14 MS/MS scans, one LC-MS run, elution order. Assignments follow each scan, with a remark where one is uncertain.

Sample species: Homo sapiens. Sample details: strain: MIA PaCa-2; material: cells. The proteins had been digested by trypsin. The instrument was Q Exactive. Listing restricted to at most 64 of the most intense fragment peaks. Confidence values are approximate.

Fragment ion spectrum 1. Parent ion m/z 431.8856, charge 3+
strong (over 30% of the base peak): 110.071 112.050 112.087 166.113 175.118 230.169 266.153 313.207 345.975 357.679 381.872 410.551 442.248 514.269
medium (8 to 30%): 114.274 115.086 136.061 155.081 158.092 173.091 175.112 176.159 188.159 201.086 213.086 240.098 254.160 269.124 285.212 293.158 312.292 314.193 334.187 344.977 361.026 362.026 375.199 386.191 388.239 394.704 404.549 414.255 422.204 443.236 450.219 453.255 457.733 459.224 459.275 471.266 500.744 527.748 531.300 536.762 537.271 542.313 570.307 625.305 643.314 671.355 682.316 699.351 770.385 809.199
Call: [+229.1629]-M[+15.9949]EQEAERR (confidence 0.75)
Neutral mass: 1292.635 Da
Peak assignments: {"112.087": "immonium R-17", "158.092": "y1-17", "166.113": "y2^2+", "175.118": "y1", "230.169": "cleaved tag", "266.153": "y4^2+", "313.207": "y2-18", "314.193": "y2-17", "386.191": "y6-17^2+", "394.704": "y6^2+", "410.551": "precursor-64^3+", "442.248": "y3-18", "443.236": "y3-17", "450.219": "y7-18^2+", "459.224": "y7^2+", "514.269": "y4-17", "531.300": "y4", "570.307": "b3-64", "643.314": "y5-17", "699.351": "b4-64", "770.385": "y6-18"}

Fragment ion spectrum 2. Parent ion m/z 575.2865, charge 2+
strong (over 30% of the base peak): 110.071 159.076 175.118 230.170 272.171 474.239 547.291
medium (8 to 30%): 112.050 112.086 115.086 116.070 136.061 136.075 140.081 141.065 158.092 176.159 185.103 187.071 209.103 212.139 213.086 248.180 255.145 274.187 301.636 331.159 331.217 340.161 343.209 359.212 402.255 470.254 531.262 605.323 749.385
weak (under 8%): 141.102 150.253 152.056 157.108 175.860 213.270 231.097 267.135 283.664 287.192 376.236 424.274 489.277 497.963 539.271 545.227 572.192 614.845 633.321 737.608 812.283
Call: no confident match
Neutral mass: 1148.558 Da

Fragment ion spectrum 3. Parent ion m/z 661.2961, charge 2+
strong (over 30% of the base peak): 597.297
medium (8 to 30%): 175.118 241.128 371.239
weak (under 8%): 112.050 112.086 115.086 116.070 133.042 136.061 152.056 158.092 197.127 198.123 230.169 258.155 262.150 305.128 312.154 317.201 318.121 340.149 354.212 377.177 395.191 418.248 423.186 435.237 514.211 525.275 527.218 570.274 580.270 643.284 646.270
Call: unidentified
Neutral mass: 1320.578 Da

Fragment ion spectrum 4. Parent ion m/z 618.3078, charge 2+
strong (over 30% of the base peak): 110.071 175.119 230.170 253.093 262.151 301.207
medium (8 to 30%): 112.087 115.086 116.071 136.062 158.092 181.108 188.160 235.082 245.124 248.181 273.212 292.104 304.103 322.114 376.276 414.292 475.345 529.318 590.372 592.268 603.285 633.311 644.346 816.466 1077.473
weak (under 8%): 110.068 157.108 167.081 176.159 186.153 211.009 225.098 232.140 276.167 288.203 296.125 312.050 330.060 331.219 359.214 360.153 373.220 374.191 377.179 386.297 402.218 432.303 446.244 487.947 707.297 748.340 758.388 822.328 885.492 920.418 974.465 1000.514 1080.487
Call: none found
Neutral mass: 1234.601 Da

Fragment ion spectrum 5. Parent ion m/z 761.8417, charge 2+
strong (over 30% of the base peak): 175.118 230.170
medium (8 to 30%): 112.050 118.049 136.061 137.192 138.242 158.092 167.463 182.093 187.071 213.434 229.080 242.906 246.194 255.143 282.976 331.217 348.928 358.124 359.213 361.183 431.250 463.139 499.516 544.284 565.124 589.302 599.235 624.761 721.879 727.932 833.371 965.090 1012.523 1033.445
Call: [+229.1629]-ETEDEEAEADR (confidence 0.65)
Neutral mass: 1521.669 Da
Peak assignments: {"158.092": "y1-17", "175.118": "y1", "230.170": "cleaved tag", "331.217": "a1", "359.213": "b1", "361.183": "y3", "589.302": "b3", "833.371": "b5", "1033.445": "b7"}

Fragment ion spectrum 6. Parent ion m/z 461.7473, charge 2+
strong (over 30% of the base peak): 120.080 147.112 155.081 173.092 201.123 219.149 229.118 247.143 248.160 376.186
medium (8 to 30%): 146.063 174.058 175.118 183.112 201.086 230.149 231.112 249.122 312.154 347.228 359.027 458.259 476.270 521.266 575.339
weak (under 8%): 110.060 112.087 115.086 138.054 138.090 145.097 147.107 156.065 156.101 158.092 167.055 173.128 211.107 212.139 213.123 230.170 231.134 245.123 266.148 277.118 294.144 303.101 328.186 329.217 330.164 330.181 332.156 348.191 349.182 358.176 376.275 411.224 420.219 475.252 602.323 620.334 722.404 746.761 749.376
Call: not identified
Neutral mass: 921.480 Da

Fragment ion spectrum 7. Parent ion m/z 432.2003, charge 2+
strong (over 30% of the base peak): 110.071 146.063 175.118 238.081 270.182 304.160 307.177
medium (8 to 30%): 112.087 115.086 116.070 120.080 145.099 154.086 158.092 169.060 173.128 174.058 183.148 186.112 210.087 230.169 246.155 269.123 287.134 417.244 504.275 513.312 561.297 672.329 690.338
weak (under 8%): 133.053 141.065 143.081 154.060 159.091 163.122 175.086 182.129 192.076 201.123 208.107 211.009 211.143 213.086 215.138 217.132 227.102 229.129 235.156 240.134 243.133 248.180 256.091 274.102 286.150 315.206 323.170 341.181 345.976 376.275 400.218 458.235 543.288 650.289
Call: [+42.0106]-MEGSLER (confidence 0.95)
Mods: acetylation on the N-terminus; Formula: C34H58N10O14S; Theoretical neutral mass: 862.3855 Da; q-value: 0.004; Neutral mass: 862.386 Da
Peak assignments: {"112.087": "immonium R-17", "146.063": "a1", "158.092": "y1-17", "174.058": "b1", "175.118": "y1", "256.091": "EGS-18 internal", "274.102": "EGS internal", "286.150": "y2-18", "287.134": "y2-17", "304.160": "y2", "400.218": "y3-17", "417.244": "y3", "504.275": "y4", "543.288": "y5-18", "561.297": "y5", "672.329": "y6-18", "690.338": "y6"}

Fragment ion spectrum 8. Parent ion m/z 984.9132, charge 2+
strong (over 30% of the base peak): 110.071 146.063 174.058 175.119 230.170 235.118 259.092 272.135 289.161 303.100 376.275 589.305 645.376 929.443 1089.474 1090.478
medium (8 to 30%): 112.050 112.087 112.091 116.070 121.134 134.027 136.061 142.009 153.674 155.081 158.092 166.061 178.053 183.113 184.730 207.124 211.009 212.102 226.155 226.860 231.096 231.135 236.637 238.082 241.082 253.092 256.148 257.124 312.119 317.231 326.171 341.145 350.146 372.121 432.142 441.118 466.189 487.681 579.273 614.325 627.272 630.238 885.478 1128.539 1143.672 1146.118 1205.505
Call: [+42.0106]-MEEVPHDC[+57.0215]PGADSAQAGR (confidence 0.75)
Neutral mass: 1967.812 Da
Peak assignments: {"110.071": "immonium H", "112.087": "immonium R-17", "146.063": "a1", "158.092": "y1-17", "174.058": "b1", "175.119": "y1", "257.124": "QAG internal", "303.100": "b2", "326.171": "EVP internal", "341.145": "PGAD internal", "350.146": "PHD internal", "432.142": "b3", "589.305": "y6", "929.443": "y10", "1089.474": "y11", "1090.478": "y11 iso1"}

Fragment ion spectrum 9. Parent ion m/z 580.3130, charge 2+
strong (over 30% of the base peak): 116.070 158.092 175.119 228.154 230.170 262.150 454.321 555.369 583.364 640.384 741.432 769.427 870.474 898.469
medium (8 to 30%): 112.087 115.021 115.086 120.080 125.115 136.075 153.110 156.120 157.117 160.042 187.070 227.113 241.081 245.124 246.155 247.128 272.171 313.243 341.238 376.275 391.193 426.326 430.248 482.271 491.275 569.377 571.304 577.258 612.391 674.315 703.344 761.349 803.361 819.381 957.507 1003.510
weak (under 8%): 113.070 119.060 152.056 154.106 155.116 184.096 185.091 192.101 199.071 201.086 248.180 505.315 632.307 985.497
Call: no reliable match
Neutral mass: 1158.611 Da

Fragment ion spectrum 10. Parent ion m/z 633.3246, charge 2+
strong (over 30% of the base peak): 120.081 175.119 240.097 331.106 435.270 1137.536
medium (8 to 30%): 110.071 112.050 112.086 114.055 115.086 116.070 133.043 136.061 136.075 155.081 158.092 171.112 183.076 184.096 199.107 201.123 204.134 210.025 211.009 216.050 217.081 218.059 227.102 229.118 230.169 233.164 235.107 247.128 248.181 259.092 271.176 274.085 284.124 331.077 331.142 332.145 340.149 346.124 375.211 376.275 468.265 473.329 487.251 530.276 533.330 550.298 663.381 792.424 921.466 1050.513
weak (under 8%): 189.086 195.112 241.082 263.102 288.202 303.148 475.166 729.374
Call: none found
Neutral mass: 1264.635 Da

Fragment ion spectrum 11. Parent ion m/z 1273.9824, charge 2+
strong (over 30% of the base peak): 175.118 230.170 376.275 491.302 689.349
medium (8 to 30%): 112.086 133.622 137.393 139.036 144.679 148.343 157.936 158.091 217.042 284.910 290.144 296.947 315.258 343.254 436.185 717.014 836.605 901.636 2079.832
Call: not identified
Neutral mass: 2545.950 Da

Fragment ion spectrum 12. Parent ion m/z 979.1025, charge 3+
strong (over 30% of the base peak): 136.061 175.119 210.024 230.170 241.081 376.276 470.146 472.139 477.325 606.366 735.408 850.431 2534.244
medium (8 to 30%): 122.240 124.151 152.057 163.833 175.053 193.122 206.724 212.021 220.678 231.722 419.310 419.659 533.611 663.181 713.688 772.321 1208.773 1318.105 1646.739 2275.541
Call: unassigned
Neutral mass: 2934.286 Da

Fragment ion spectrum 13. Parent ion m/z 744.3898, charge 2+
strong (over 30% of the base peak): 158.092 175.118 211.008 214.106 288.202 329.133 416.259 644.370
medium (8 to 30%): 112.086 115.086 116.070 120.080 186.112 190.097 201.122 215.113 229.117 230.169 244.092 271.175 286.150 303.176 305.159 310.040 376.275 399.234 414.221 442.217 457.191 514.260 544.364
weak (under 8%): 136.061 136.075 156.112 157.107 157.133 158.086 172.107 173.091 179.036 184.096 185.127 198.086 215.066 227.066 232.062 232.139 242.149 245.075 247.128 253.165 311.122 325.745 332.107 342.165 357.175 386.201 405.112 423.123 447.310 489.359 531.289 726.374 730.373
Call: no peptide assigned
Neutral mass: 1486.765 Da

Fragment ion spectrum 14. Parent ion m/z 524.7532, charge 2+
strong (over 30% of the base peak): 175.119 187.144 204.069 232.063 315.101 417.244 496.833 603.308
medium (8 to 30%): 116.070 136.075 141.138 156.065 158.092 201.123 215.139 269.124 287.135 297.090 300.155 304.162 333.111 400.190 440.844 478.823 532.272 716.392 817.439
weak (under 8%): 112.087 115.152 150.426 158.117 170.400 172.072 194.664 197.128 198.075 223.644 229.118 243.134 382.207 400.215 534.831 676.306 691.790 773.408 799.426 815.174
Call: none found
Neutral mass: 1047.492 Da